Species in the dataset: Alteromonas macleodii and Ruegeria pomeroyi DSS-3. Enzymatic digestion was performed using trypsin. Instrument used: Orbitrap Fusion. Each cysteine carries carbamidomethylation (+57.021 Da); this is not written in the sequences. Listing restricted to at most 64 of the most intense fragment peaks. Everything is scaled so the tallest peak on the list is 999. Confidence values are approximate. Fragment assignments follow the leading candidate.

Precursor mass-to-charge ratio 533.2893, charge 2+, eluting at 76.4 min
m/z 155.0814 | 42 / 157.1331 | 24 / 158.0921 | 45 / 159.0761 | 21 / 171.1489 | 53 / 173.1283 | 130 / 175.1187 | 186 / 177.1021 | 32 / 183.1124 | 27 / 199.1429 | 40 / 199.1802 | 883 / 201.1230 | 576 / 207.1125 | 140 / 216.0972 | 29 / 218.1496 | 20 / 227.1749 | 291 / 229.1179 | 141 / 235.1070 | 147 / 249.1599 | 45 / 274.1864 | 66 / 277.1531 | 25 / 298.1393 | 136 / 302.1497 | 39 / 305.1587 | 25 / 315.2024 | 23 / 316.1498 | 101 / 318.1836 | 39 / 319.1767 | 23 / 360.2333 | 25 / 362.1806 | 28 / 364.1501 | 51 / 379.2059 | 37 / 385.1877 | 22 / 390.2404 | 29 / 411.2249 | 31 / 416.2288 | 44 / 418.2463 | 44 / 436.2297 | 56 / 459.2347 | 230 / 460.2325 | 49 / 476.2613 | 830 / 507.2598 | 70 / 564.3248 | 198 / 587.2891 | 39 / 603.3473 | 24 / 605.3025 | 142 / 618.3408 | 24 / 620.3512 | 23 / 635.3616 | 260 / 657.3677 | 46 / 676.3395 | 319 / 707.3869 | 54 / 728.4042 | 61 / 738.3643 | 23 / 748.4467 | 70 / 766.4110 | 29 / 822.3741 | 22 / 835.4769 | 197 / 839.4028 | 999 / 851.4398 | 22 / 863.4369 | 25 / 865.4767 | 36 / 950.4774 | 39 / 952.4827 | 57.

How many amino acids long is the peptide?
Length: 9 residues.

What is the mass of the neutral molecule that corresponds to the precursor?
M = (m/z − 1.00728) × 2 = 1064.564 Da.

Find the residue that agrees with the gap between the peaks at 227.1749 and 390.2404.
With a residue mass of 163.0633, tyrosine (Y) matches the gap of 163.0655.

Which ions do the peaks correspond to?
mz,ion
839.4028,y7+
199.1802,a2+
476.2613,y4+
676.3395,y6+
227.1749,b2+
459.2347,y4-NH3+
175.1187,y1+
235.1070,internal YA
605.3025,y5+
207.1125,internal YA-CO
298.1393,internal AEP
952.4827,y8+
364.1501,internal YAE
158.0921,y1-NH3+
249.1599,internal IY-CO
155.0814,internal PG
302.1497,internal PGF
587.2891,y5-H2O+
379.2059,y3+
390.2404,b3+
362.1806,y3-NH3+
305.1587,y2-NH3+
277.1531,internal IY
822.3741,y7-NH3+

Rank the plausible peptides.
LIYAEPGFR
Assignment confidence: 99%
Probable co-eluting peptide: DISLAGFGRK [z=2] - b2+ 229.1179, b3+ 316.1498, y3+ 360.2333, y5+ 564.3248, y6+ 635.3616, y7+ 748.4467, y8+ 835.4769